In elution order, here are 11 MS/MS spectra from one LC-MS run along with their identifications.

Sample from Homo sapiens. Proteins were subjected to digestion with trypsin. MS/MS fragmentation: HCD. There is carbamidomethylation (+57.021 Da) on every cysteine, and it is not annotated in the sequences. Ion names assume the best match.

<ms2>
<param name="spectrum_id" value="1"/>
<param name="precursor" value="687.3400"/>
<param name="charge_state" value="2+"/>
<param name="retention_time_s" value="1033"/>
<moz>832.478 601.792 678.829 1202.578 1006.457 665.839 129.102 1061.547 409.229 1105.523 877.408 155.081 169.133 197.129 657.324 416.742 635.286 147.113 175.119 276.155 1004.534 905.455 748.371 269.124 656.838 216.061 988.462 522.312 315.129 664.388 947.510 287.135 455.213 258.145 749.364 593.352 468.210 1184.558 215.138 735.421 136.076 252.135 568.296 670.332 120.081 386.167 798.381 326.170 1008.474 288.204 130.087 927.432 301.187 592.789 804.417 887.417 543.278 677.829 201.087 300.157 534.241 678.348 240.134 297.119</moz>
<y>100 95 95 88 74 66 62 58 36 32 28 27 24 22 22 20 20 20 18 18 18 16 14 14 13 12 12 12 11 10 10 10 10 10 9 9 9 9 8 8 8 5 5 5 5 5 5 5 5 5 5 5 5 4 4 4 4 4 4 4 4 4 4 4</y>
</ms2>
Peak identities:
147.113  y1 +K
276.155  y2 +E
534.241  y4 +EE
635.286  y5 +T
748.371  y6 +L
877.408  y7 +E
1006.457  y8 +E
1105.523  y9 +V
1202.578  y10 +P
601.792  y10^2+
129.102  y1-H2O
130.087  y1-NH3
258.145  y2-H2O
1184.558  y10-H2O
592.789  y10-H2O^2+
252.135  b2-NH3
678.829  prec-NH3^2+
169.133  internal-PV-CO
197.129  internal-PV
215.138  internal-LT
326.170  internal-PVE
455.213  internal-PVEE
568.296  internal-PVEEL
Peptide candidates:
  [+43.0058]-KPVEELTEEEK (confidence 99%)
Taxon: Homo sapiens | Residues whose order the peaks leave open: none

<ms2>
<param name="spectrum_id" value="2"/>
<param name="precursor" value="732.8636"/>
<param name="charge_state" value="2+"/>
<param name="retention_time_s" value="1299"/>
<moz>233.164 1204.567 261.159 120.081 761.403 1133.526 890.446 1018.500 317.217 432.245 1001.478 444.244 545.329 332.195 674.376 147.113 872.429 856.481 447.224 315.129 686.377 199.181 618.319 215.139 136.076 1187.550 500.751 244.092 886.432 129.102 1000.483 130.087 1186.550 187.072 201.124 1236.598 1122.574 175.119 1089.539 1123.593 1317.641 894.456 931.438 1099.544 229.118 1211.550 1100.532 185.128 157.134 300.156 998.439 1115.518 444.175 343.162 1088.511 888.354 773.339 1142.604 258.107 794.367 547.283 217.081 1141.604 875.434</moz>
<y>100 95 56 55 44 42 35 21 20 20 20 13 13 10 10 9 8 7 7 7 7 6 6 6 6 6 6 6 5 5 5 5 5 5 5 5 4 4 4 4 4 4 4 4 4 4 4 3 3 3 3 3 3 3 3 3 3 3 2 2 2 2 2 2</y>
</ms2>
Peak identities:
147.113  y1 +K
317.217  y3 +GL
432.245  y4 +D
545.329  y5 +I
674.376  y6 +E
761.403  y7 +S
890.446  y8 +Q[+0.9840]
1018.500  y9 +Q
1133.526  y10 +D
1204.567  y11 +A
1317.641  y12 +L
261.159  b2 +FL
332.195  b3 +A
447.224  b4 +D
129.102  y1-H2O
130.087  y1-NH3
872.429  y8-H2O
1001.478  y9-NH3
500.751  y9-H2O^2+
1115.518  y10-H2O
1186.550  y11-H2O
1187.550  y11-NH3
773.339  b7-H2O
233.164  a2
157.134  internal-LA-CO
185.128  internal-LA
187.072  internal-AD
201.124  internal-ID-CO
217.081  internal-Q[+0.9840]S
229.118  internal-ID
244.092  internal-DQ
258.107  internal-QQ[+0.9840]
300.156  internal-LAD
315.129  internal-ADQ
444.175  internal-ADQQ[+0.9840]
120.081  Imm-F
Peptide candidates:
  FLADQQ[+0.9840]SEIDGLK (confidence 99%)
Taxon: Homo sapiens | Residues whose order the peaks leave open: G11-L12

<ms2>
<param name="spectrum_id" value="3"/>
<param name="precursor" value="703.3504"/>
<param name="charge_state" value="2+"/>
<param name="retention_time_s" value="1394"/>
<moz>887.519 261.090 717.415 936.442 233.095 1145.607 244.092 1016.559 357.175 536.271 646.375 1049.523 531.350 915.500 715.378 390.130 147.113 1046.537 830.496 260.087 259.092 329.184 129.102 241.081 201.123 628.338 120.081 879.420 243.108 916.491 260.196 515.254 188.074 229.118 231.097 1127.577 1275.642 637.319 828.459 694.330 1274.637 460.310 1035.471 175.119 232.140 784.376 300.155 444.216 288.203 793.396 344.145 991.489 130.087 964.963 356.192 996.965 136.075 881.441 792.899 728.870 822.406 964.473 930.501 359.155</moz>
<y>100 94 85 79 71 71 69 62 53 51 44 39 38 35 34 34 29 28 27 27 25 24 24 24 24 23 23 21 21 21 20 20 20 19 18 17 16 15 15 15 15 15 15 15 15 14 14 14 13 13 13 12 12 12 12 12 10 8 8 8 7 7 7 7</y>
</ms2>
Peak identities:
147.113  y1 +K
260.196  y2 +L
460.310  y4 +SL
531.350  y5 +A
646.375  y6 +D
717.415  y7 +A
830.496  y8 +L
887.519  y9 +G
1016.559  y10 +Q[+0.9840]
1145.607  y11 +E
1274.637  y12 +E
261.090  b2 +ME
390.130  b3 +E
129.102  y1-H2O
130.087  y1-NH3
233.095  a2
201.123  internal-SL
231.097  internal-EE-CO
241.081  internal-EE-H2O
259.092  internal-EE
300.155  internal-Q[+0.9840]GL
357.175  internal-GLAD
1275.642  y12 M+1
Peptide candidates:
  MEEQ[+0.9840]GLADASLLK (confidence 99%)
Taxon: Homo sapiens | Residues whose order the peaks leave open: S10-L11

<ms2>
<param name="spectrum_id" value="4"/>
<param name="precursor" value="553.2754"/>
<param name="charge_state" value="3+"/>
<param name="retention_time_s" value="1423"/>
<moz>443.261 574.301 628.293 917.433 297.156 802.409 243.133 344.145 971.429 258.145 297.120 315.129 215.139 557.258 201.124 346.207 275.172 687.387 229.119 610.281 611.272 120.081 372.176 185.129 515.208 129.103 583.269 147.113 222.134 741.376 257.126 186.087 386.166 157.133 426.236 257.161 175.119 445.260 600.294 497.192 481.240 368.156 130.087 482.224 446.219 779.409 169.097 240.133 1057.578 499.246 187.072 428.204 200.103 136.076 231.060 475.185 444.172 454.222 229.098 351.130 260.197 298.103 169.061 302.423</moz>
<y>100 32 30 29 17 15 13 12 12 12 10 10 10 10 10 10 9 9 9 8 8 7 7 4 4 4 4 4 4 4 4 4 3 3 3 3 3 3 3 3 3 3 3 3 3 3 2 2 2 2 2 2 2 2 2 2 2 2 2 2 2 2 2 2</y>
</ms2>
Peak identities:
147.113  y1 +K
275.172  y2 +Q
346.207  y3 +A
443.261  y4 +P
222.134  y4^2+
574.301  y5 +M
687.387  y6 +L
802.409  y7 +D
917.433  y8 +D
243.133  b2 +LE
372.176  b3 +Q[+0.9840]
557.258  b5 +GQ
628.293  b6 +A
741.376  b7 +I
971.429  b9 +DD
129.103  y1-H2O
130.087  y1-NH3
257.161  y2-H2O
258.145  y2-NH3
426.236  y4-NH3
610.281  b6-H2O
611.272  b6-NH3
215.139  a2
600.294  a6
157.133  internal-AI-CO
169.097  internal-PA
185.129  internal-AI
186.087  internal-GQ
187.072  internal-Q[+0.9840]G
200.103  internal-QA
201.124  internal-ID-CO
229.119  internal-ID
231.060  internal-DD
257.126  internal-GQA
297.156  internal-PAQ
315.129  internal-Q[+0.9840]GQ
344.145  internal-IDD
386.166  internal-Q[+0.9840]GQA
444.172  internal-EQ[+0.9840]GQ
475.185  internal-DDLM
Peptide candidates:
  LEQ[+0.9840]GQAIDDLMPAQK (confidence 95%)
Taxon: Homo sapiens | Residues whose order the peaks leave open: L1-E2, G4-Q5

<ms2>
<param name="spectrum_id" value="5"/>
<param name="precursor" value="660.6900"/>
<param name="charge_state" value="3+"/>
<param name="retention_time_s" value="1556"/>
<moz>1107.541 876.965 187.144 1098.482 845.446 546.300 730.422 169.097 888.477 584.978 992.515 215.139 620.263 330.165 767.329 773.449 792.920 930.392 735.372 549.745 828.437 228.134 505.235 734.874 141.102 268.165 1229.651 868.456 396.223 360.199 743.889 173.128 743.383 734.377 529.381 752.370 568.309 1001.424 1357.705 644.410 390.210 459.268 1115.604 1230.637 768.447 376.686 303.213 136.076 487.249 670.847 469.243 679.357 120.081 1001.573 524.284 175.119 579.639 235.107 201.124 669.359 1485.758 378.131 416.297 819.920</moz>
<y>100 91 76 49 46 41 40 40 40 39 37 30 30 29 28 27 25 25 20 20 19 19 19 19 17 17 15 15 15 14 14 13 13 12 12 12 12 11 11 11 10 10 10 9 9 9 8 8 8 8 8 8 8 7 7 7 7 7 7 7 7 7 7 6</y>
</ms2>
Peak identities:
303.213  y2 +RK
416.297  y3 +I
529.381  y4 +L
644.410  y5 +D
773.449  y6 +E
888.477  y7 +D
1115.604  y9 +NL
1229.651  y10 +N
1357.705  y11 +Q
679.357  y11^2+
1485.758  y12 +Q
743.383  y12^2+
792.920  y13^2+ +V
828.437  y14^2+ +A
876.965  y15^2+ +P
584.978  y15^3+
228.134  b2 +[+43.0058]-AL
396.223  b4 +PA
670.847  y11-NH3^2+
734.874  y12-NH3^2+
819.920  y14-NH3^2+
868.456  y15-NH3^2+
734.377  b7-NH3
268.165  internal-PAV
524.284  internal-PAVQQ
735.372  y12-NH3^2+ M+1
743.889  y12^2+ M+1
Peptide candidates:
  [+43.0058]-ALPAVQQNNLDEDLIRK (confidence 99%)
Taxon: Homo sapiens | Residues whose order the peaks leave open: A1-L2, N9-L10, R16-K17

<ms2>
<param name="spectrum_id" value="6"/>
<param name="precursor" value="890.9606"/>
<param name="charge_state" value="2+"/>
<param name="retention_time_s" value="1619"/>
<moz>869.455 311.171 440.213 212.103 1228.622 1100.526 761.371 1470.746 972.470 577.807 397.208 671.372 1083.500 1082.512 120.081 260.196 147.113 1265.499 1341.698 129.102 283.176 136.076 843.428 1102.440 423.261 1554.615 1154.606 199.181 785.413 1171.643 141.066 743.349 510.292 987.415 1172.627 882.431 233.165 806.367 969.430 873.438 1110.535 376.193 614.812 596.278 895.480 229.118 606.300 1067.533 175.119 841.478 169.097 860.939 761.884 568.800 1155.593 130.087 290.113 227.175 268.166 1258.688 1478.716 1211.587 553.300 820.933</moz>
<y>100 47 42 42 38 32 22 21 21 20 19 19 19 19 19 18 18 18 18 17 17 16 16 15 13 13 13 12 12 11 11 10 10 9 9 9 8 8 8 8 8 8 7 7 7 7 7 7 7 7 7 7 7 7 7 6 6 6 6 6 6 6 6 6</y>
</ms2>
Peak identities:
147.113  y1 +K
260.196  y2 +I
423.261  y3 +Y
671.372  y5 +TF
843.428  y7 +GD
972.470  y8 +E
1100.526  y9 +Q
1228.622  y10 +K
614.812  y10^2+
1341.698  y11 +I
1470.746  y12 +E
785.413  y13^2+ +V
820.933  y14^2+ +A
141.066  b1 +[+43.0058]-P
212.103  b2 +A
311.171  b3 +V
440.213  b4 +E
553.300  b5 +I
1110.535  b10
1211.587  b11 +T
606.300  b11^2+
761.371  b13^2+ +FY
129.102  y1-H2O
130.087  y1-NH3
1082.512  y9-H2O
1083.500  y9-NH3
283.176  a3
229.118  internal-VE
120.081  Imm-F
136.076  Imm-Y
Peptide candidates:
  [+43.0058]-PAVEIKQEGDTFYIK (confidence 99%)
Taxon: Homo sapiens | Residues whose order the peaks leave open: G9-D10

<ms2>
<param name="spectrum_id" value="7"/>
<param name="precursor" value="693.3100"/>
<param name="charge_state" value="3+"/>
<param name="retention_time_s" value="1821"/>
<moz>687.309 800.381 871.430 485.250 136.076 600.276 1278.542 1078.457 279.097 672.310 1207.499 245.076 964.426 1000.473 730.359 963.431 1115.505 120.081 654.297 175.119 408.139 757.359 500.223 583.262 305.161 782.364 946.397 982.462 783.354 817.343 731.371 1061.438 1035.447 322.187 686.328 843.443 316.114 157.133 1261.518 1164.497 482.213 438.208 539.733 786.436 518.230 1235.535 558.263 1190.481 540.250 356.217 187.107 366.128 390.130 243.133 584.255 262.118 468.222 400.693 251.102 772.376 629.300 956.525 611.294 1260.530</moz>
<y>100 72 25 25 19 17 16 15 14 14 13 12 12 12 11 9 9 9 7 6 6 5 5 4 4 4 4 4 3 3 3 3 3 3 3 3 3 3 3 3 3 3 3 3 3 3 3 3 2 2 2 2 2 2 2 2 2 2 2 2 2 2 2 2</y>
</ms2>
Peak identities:
175.119  y1 +R
322.187  y2 +F
485.250  y3 +Y
600.276  y4 +D
687.309  y5 +S
871.430  y7 +AI
1000.473  y8 +E
1115.505  y9 +D
262.118  b2 +[+43.0058]-AF
500.223  b4 +TH
672.310  b6 +TA
963.431  b8 +QY
1078.457  b9 +D
539.733  b9^2+
1207.499  b10 +E
1278.542  b11 +A
305.161  y2-NH3
468.222  y3-NH3
583.262  b5-H2O
654.297  b6-H2O
782.364  b7-H2O
946.397  b8-NH3
1061.438  b9-NH3
1190.481  b10-NH3
1260.530  b11-H2O
1261.518  b11-NH3
245.076  internal-DE
251.102  internal-YD-CO
279.097  internal-YD
316.114  internal-DEA
366.128  internal-SDY
390.130  internal-YDE-H2O
408.139  internal-YDE
438.208  internal-HTAQ
120.081  Imm-F
136.076  Imm-Y
Peptide candidates:
  [+43.0058]-AFTHTAQYDEAISDYFR (confidence 99%)
Taxon: Homo sapiens | Residues whose order the peaks leave open: A1-F2, T3-H4, T5-A6, Q7-Y8

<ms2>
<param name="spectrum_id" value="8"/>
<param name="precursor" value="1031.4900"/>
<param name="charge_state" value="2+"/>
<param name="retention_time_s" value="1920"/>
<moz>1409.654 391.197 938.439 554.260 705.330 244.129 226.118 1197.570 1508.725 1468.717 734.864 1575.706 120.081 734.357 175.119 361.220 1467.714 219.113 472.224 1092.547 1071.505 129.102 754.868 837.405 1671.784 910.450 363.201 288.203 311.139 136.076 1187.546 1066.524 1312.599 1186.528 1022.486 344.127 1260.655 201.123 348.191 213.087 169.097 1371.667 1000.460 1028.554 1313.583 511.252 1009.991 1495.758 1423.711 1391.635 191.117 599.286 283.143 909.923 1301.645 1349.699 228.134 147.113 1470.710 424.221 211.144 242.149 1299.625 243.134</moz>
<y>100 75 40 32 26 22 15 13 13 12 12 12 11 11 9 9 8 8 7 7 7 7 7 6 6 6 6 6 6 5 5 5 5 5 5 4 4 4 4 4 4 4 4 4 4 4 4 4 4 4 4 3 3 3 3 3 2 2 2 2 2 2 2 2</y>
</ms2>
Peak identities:
175.119  y1 +R
361.220  y3 +VS
938.439  y8
1066.524  y9 +K
1197.570  y10 +M
599.286  y10^2+
1312.599  y11 +D
1409.654  y12 +P
705.330  y12^2+
1508.725  y13 +V
754.868  y13^2+
1671.784  y14 +Y
909.923  y15^2+ +F
244.129  b2 +[+43.0058]-SI
391.197  b3 +F
554.260  b4 +Y
1391.635  y12-H2O
226.118  b2-H2O
363.201  a3
1022.486  prec-H2O^2+
213.087  internal-PD
283.143  internal-FY-CO
311.139  internal-FY
344.127  internal-PDM
424.221  internal-IFY
472.224  internal-PDMK
120.081  Imm-F
136.076  Imm-Y
Peptide candidates:
  [+43.0058]-SIFYVPDMKPSMFDVSR (confidence 99%)
Taxon: Homo sapiens | Residues whose order the peaks leave open: S1-I2, P10-D14, V15-S16

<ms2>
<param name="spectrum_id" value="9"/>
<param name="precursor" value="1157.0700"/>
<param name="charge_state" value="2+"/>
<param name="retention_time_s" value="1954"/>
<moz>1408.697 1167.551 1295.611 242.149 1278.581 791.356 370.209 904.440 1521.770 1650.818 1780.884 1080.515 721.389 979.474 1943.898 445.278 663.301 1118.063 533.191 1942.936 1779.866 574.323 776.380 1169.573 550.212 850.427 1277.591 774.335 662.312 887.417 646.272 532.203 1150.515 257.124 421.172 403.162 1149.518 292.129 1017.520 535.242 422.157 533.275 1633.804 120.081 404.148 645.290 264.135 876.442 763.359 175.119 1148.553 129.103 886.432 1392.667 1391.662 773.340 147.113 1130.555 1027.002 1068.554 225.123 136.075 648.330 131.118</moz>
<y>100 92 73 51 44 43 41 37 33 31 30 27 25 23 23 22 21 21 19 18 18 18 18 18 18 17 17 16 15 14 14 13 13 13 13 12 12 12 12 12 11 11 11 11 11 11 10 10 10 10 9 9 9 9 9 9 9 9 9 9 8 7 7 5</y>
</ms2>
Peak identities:
147.113  y1 +K
445.278  y4 +NAL
574.323  y5 +E
721.389  y6 +F
850.427  y7 +E
979.474  y8 +E
1080.515  y9 +T
1167.551  y10 +S
1295.611  y11 +Q
1408.697  y12 +I
1521.770  y13 +I
1650.818  y14 +E
1779.866  y15 +E
1942.936  y16 +Y
242.149  b2 +LQ
370.209  b3 +Q
533.275  b4 +Y
662.312  b5 +E
791.356  b6 +E
904.440  b7 +I
1017.520  b8 +I
129.103  y1-H2O
1150.515  y10-NH3
1277.591  y11-H2O
1278.581  y11-NH3
1391.662  y12-NH3
1633.804  y14-NH3
1027.002  y17-H2O^2+
225.123  b2-NH3
645.290  b5-NH3
773.340  b6-H2O
774.335  b6-NH3
886.432  b7-H2O
887.417  b7-NH3
763.359  a6
876.442  a7
257.124  internal-QQ
264.135  internal-QY-CO
292.129  internal-QY
403.162  internal-QYE-H2O
404.148  internal-YEE-H2O
421.172  internal-QYE
422.157  internal-YEE
535.242  internal-YEEI
550.212  internal-QYEE
120.081  Imm-F
136.075  Imm-Y
1392.667  y12-NH3 M+1
1780.884  y15 M+1
Peptide candidates:
  LQQYEEIIQSTEEFENALK isolated at M+1 (confidence 90%)
Taxon: Homo sapiens | Residues whose order the peaks leave open: L1-Q2, N16-L18

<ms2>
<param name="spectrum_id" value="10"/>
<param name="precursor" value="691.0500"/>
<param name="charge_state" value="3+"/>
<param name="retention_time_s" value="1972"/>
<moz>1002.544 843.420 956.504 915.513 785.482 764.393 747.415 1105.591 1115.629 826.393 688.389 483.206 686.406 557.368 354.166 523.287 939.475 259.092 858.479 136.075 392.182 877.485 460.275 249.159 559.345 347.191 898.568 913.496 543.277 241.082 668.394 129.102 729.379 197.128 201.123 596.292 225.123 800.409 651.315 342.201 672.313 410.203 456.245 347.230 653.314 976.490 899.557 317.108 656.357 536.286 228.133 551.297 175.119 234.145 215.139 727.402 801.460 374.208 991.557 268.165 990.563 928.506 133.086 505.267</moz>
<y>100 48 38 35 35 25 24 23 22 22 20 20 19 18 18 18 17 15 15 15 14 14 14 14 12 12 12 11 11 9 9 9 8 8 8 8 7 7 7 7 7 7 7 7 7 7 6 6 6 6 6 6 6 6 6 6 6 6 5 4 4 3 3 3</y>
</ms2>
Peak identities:
347.191  y3 +AEK
460.275  y4 +L
559.345  y5 +V
688.389  y6 +E
801.460  y7 +L
915.513  y9 +GG
1002.544  y10 +S
1115.629  y11 +I
729.379  b6
843.420  b7 +N
956.504  b8 +I
129.102  y1-H2O
764.393  y15-NH3^2+
268.165  b2-NH3
826.393  b7-NH3
939.475  b8-NH3
928.506  a8
201.123  internal-LS
228.133  internal-NI
317.108  internal-SDN
342.201  internal-LEV
456.245  internal-DNII
Peptide candidates:
  [+43.0058]-KLELSDNIISGGLEVLAEK (confidence 99%)
Taxon: Homo sapiens | Residues whose order the peaks leave open: K1-D6, A17-K19

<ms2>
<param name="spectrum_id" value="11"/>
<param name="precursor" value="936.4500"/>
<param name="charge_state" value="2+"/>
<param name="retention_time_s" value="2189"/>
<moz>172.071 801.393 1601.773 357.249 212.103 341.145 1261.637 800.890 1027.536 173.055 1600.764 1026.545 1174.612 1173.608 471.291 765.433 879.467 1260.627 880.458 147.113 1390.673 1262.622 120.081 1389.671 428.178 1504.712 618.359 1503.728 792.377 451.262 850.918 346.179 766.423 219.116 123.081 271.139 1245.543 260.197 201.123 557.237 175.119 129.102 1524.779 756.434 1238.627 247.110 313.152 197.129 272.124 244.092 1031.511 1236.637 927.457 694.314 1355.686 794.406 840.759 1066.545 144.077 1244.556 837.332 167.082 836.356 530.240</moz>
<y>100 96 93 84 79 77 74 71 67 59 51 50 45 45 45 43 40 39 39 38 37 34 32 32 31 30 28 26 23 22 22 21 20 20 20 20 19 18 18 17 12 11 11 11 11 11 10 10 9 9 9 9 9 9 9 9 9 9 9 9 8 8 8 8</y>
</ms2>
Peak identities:
147.113  y1 +K
260.197  y2 +L
357.249  y3 +P
471.291  y4 +N
618.359  y5 +F
765.433  y6 +F
879.467  y7 +N
1026.545  y8 +F
1173.608  y9 +F
1260.627  y10 +S
1389.671  y11 +E
1504.712  y12 +N[+0.9840]
1601.773  y13 +P
801.393  y13^2+
850.918  y14^2+ +V
172.071  b1 +[+43.0058]-Q
271.139  b2 +V
129.102  y1-H2O
792.377  y13-H2O^2+
144.077  a1
927.457  prec-H2O^2+
197.129  internal-VP
212.103  internal-NP
120.081  Imm-F
1174.612  y9 M+1
1390.673  y11 M+1
Peptide candidates:
  [+43.0058]-QVPN[+0.9840]ESFFNFFNPLK (confidence 85%)
  [+43.0058]-Q[+0.9840]VPNESFFNFFNPLK (confidence 10%)
Same sequence; the site is what is uncertain.
Taxon: Homo sapiens | Residues whose order the peaks leave open: none